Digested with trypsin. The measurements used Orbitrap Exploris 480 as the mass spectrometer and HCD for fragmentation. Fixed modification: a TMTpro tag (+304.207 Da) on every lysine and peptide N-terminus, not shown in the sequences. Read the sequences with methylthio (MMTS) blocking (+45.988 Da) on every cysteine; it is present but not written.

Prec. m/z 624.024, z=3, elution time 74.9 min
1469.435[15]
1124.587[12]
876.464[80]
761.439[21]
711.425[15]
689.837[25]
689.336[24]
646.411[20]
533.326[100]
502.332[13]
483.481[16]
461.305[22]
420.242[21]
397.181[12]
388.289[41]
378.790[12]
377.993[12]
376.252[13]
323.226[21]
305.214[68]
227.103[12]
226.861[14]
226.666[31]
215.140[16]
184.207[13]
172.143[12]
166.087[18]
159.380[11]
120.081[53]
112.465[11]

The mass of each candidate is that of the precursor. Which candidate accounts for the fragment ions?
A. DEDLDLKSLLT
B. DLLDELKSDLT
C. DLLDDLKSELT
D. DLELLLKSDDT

DLLDDLKSELT, option C. Tally of matched b and y ions: 1 for A, 4 for B, 6 for C and 2 for D.

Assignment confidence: 99%
Marked peaks: y2-H2O 215.140; tag ion 305.214; b1 420.242; b2 533.326; b3 646.411; b7++ 711.425; b4 761.439; b5 876.464